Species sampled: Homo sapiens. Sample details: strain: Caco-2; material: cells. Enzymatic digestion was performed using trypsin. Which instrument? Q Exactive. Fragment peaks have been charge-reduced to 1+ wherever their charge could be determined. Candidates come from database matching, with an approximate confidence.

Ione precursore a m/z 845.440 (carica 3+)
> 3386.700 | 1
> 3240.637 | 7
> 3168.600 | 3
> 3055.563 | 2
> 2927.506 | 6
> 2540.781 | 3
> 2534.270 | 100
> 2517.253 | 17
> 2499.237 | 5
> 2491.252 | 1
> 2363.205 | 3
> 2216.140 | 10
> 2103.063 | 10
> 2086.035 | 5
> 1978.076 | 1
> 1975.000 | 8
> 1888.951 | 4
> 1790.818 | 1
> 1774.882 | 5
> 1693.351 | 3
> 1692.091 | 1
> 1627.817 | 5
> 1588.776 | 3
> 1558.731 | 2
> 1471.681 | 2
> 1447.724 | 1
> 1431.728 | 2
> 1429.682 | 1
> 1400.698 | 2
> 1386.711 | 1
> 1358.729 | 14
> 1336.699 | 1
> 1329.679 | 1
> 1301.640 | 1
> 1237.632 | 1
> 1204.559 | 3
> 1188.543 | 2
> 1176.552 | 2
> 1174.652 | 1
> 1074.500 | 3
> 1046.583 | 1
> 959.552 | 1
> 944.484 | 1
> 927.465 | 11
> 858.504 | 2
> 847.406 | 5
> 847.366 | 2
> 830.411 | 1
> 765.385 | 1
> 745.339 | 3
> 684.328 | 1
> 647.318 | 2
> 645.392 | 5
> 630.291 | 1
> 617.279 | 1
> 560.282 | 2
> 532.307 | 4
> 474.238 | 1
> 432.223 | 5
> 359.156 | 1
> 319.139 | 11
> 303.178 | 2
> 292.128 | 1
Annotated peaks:
ion	m/z
y5	532.31
y6	645.39
y8	858.50
y9	959.55
y10	1046.58
y13	1358.73
y15	1588.78
y16	1774.88
y17^2+	944.48
y18	1975.00
y19	2103.06
y20	2216.14
y21	2363.21
b3	319.14
b4	432.22
b5	560.28
b6	647.32
b10	1176.55
b16	1790.82
y19-NH3	2086.04
b6-NH3	630.29
b13-NH3	1471.68
prec	2534.27
Match: NGFIQSLK[+58.0055]DDPSQSTNVLGEAKK, moderate
Observed mass: 2533.298 Da